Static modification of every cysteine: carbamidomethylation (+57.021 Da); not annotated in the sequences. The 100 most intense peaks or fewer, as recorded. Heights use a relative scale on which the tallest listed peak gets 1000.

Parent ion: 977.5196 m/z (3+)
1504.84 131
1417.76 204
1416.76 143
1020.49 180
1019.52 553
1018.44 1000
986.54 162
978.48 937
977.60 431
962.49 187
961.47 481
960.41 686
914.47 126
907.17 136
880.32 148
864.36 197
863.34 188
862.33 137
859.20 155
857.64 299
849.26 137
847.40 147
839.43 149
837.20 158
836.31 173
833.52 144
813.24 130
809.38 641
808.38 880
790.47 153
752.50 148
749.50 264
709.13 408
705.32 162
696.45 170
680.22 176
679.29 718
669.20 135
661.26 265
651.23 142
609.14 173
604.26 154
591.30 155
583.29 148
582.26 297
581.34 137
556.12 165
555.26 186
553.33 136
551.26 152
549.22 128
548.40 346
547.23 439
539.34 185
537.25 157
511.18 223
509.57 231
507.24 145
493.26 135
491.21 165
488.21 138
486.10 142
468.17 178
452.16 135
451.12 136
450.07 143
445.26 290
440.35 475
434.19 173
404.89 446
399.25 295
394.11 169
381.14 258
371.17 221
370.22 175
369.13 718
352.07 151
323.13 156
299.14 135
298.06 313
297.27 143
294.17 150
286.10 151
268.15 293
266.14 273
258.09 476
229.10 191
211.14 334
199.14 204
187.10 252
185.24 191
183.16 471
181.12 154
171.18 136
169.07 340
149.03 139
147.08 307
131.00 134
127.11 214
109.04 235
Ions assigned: y3 (369.13), y3²⁺ (185.24), y4 (440.35), y6 (582.26), y8 (808.38), y8²⁺ (404.89), y10 (1018.44), y11²⁺ (553.33), y14 (1416.76), y15²⁺ (752.50), y17²⁺ (857.64), b8 (679.29), b10 (847.40), b11 (960.41), b8-H2O (661.26), b15-H2O²⁺ (705.32), a8 (651.23), y5-H2O or b6-H2O (493.26), y5 or b6 (511.18), y3 isotope (370.22), y6 isotope (583.29), b8 isotope (680.22), b11 isotope (961.47), y10 isotope (1019.52)
Putative IDs: {"GAVEGPPAPALPCPISPTLSPLPEAAAPPR": "very likely"}
PTMs: only the fixed ones; Molecular formula: C132H212N34O39S; Precursor mass error: -0.1 ppm; Measured neutral mass: 2929.537 Da; Order not fixed by the main ion series: G1-A8, P9-A10, P12-C13, P14-I15, P17-L19, P21-L22, P23-E24, P28-R30

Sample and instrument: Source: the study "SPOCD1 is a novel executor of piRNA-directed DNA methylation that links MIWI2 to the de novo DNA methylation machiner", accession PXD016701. Species: Mus musculus. Sample details: material: foetal testis; time: embryonic day 16.5; genotype: Spocd1 HA-tagged (Spocd1HA/+); treatment: benzonase; extract: anti-HA immunoprecipitation. Peptides were produced with trypsin as the protease. Instrument: Orbitrap Fusion Lumos, HCD. The fragment scans are low resolution (about ±0.5 m/z).